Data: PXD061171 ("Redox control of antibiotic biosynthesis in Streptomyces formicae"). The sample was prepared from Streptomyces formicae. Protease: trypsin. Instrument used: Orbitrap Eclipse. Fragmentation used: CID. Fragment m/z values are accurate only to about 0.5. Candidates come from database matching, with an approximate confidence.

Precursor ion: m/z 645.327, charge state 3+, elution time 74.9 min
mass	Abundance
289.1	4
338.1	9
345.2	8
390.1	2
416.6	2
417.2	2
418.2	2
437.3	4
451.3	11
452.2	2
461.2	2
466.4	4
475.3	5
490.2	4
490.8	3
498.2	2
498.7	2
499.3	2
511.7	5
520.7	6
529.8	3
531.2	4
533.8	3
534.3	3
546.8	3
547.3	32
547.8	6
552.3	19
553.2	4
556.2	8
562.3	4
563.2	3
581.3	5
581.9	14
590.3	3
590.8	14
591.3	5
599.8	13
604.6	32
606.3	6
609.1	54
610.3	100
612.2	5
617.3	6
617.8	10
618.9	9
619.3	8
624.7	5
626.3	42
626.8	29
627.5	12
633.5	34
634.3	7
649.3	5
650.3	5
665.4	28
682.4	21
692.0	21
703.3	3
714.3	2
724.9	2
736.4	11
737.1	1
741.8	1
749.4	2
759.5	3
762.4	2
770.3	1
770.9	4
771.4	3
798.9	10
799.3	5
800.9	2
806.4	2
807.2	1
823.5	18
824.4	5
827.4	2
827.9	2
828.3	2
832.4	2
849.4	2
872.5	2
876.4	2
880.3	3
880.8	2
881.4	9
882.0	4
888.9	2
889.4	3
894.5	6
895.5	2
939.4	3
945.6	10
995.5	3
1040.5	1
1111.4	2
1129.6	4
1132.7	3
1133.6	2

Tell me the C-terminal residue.
Residue: arginine (R).

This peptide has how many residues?
Number of residues: 14.

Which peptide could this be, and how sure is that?
(+304.21)-FETPC(+57.02)TASALDVYR - 99%

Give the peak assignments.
[(338.1, "y2"), (437.3, "y3"), (534.3, "y4-H2O"), (547.3, "b7-H2O(2+)"), (552.3, "y4"), (553.2, "y4+i"), (581.3, "b2"), (590.8, "b8-H2O(2+)"), (599.8, "b8(2+)"), (617.8, "y11-H2O(2+)"), (626.8, "y11(2+)"), (665.4, "y5"), (682.4, "b3"), (692.0, "b10(2+)"), (736.4, "y6"), (749.4, "b11(2+)"), (798.9, "b12(2+)"), (823.5, "y7"), (824.4, "y7+i"), (894.5, "y8"), (895.5, "y8+i"), (939.4, "b5"), (995.5, "y9")]

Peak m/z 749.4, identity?
That peak, m/z 749.4, is b11(2+): the first 11 residues (FETPCTASALD), charge 2+.